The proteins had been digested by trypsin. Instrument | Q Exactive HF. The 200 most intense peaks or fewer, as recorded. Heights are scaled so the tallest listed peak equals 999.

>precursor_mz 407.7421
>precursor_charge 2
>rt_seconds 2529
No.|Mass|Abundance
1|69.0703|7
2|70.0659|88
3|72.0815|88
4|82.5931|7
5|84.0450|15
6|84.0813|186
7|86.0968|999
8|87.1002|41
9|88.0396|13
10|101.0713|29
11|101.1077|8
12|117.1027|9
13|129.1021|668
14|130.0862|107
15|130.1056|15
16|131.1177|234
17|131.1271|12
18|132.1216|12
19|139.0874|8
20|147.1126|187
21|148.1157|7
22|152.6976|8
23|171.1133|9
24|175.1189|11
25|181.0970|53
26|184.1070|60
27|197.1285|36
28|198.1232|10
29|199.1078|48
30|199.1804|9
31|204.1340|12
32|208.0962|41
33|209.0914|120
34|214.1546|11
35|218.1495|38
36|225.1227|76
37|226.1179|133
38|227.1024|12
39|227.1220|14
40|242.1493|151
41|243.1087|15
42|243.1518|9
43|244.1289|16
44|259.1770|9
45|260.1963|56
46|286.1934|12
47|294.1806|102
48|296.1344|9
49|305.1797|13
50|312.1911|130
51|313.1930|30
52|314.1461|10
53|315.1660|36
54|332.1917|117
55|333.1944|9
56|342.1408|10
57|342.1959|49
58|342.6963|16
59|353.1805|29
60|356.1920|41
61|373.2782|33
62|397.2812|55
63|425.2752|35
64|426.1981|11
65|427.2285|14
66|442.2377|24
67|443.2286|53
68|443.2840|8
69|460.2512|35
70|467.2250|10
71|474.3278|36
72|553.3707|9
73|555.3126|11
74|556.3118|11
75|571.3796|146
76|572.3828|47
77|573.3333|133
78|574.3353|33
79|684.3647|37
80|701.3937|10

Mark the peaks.
| m/z | ion |
|---|---|
| 147.1126 | y(1) +K |
| 218.1495 | y(2) +A |
| 332.1917 | y(3) +N |
| 460.2512 | y(4) +Q |
| 573.3333 | y(5) +L |
| 701.3937 | y(6) +Q |
| 242.1493 | b(2) +LQ |
| 129.1021 | y(1)-H2O |
| 130.0862 | y(1)-NH3 |
| 315.1660 | y(3)-NH3 |
| 442.2377 | y(4)-H2O |
| 443.2286 | y(4)-NH3 |
| 556.3118 | y(5)-NH3 |
| 684.3647 | y(6)-NH3 |
| 225.1227 | b(2)-NH3 |
| 214.1546 | a(2) |
| 243.1087 | internal QN |
| 314.1461 | internal QNA |
| 356.1920 | internal LQN |
| 427.2285 | internal LQNA |
| 84.0450 | Imm-Q-NH3 |
| 84.0813 | Imm-K-NH3 |
| 86.0968 | Imm-L/I |
| 101.0713 | Imm-Q |
| 101.1077 | Imm-K |
| 87.1002 | Imm-L/I isotope |
| 130.1056 | y(1)-H2O isotope |
| 148.1157 | y(1) isotope |
| 243.1518 | b(2) isotope |
| 333.1944 | y(3) isotope |
| 574.3353 | y(5) isotope |

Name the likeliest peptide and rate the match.
* LQLQNAK, confident, 99%

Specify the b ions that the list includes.
b2.

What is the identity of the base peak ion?
m/z 86.0968 is assigned as Imm-L/I, that is, the immonium ion of leucine or isoleucine.

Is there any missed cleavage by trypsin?
There are none.